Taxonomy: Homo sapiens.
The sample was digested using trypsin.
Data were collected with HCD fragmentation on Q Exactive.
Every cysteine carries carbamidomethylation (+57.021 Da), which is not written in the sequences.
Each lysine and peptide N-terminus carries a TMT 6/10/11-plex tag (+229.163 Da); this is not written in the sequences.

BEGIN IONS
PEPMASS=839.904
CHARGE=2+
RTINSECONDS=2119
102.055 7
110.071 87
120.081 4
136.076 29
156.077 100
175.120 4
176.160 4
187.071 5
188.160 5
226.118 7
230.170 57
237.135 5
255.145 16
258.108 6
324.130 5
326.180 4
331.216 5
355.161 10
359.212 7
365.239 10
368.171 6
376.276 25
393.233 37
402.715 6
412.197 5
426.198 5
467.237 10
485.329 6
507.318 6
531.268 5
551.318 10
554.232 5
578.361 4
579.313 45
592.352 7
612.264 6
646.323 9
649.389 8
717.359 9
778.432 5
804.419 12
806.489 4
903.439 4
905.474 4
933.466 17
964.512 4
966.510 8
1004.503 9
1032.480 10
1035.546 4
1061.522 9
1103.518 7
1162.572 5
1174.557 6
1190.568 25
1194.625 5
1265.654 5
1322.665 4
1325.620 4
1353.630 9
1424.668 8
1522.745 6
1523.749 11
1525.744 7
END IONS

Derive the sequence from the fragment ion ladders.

The precursor ion (m/z 839.904, charge 2+) has a neutral mass of 1677.793 Da.

The y ladder begins at 19.018 (water plus a proton) and is read from the C-terminus:
y1 156.077: +137.059 = H
y2 255.145: +99.068 = V
y3 326.180: +71.035 = A
The last y ion falls 1352.62 short of MH+, which corresponds to residues not identified by this step

b series | from N-terminus | start H+ (1.007):
b1 393.233: +392.226 = Y with the terminal +229.16
b2 579.313: +186.080 = W
b4 804.419: +225.106 = a mass that would fit P + Q
b5 933.466: +129.047 = E
b6 1004.503: +71.037 = A
b7 1061.522: +57.019 = G
b8 1190.568: +129.046 = E
b9 1353.630: +163.062 = Y
b10 1424.668: +71.038 = A
b11 1523.749: +99.081 = V
Gap between the last b ion and the whole peptide (MH+, less water): 137.04 = H

Together the steps give YW(225.106 Da)EAGEYAVH, with each open stretch written as its mass.

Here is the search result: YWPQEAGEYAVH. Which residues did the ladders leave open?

The gap of 225.106 is PQ, calculated 225.111.
The whole peptide comes to 1677.799 Da, against 1677.793 measured.

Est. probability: 0.99
Peak labels: 102.055 [immonium E]; 110.071 [immonium H]; 136.076 [immonium Y]; 156.077 [y1]; 187.071 [int. GE]; 226.118 [int. PQ]; 230.170 [tag ion]; 237.135 [y2-H2O]; 255.145 [y2]; 258.108 [int. QE]; 326.180 [y3]; 355.161 [int. PQE]; 365.239 [a1]; 393.233 [b1]; 412.197 [int. WPQ]; 426.198 [int. PQEA]; 551.318 [a2]; 579.313 [b2]; 612.264 [int. PQEAGE]; 804.419 [b4]; 905.474 [a5]; 933.466 [b5]; 1004.503 [b6]; 1061.522 [b7]; 1162.572 [a8]; 1190.568 [b8]; 1353.630 [b9]; 1424.668 [b10]; 1523.749 [b11]